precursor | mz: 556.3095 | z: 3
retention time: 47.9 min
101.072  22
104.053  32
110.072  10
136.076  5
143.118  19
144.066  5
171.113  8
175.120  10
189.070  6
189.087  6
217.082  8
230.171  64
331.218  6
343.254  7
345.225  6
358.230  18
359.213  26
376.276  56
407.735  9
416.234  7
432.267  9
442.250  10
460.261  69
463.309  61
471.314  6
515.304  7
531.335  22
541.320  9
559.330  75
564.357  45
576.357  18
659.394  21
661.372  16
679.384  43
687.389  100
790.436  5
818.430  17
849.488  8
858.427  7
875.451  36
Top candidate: [TMT6plex]-ETVQMGLDTSK[TMT6plex]
Probability: 99%
Alternatives: n/a
Modified residues: a TMT 6/10/11-plex tag on the N-terminus and a TMT 6/10/11-plex tag on K11 | Calculated mass: 1665.9013 Da | Error: +3.2 ppm | Backbone bonds with an ion: 10 of 10 | Protein's organism: Mus musculus | Precursor neutral mass: 1665.907 Da
Peak assignments: 101.072 = imm. Q | 104.053 = imm. M | 143.118 = internal GL-CO | 171.113 = internal GL | 189.070 = internal MG | 189.087 = internal TS | 217.082 = internal DT | 230.171 = cleaved tag | 331.218 = a1+ | 359.213 = b1+ | 376.276 = y1+ | 432.267 = a2+ | 442.250 = b2-H2O+ | 460.261 = b2+ | 463.309 = y2+ | 531.335 = a3+ | 541.320 = b3-H2O+ | 559.330 = b3+ | 564.357 = y3+ | 659.394 = a4+ | 661.372 = y4-H2O+ | 679.384 = y4+ | 687.389 = b4+ | 790.436 = a5+ | 818.430 = b5+ | 849.488 = y6+ | 858.427 = b6-NH3+ | 875.451 = b6+

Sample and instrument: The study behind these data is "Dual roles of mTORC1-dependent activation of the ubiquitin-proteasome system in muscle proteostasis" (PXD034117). Taxon: Mus musculus. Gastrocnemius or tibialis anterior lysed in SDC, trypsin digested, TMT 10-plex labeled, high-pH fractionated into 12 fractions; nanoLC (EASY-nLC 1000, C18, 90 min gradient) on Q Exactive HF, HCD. Sample conditions: material: skeletal muscle. enzyme=trypsin. The spectra were recorded on Q Exactive HF.